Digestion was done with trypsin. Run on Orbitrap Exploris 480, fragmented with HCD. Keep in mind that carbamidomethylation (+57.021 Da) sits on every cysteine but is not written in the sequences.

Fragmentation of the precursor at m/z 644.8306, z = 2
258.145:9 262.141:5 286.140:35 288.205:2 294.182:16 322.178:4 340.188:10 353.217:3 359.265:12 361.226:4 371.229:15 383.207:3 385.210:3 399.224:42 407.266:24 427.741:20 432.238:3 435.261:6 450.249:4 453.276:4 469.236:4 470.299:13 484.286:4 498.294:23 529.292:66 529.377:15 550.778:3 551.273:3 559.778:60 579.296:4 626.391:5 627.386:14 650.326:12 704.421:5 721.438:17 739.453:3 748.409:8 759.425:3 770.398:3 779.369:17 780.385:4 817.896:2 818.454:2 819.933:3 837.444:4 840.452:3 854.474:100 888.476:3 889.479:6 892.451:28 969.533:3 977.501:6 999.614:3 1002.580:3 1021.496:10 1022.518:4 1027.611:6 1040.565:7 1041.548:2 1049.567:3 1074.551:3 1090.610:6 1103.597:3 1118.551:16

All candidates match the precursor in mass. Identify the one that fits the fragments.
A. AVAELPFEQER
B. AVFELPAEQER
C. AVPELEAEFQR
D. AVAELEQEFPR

The answer is C. How many b and y ions match? 2 for A, 2 for B, 7 for C and 2 for D.

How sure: very strong, 99%
Marked peaks:
mz,ion
322.178,internal-PEL-H2O
340.188,internal-PEL
432.238,y3-H2O
450.249,y3
550.778,y9-H2O++
559.778,y9++
650.326,y5
779.369,y6
892.451,y7
1021.496,y8
1118.551,y9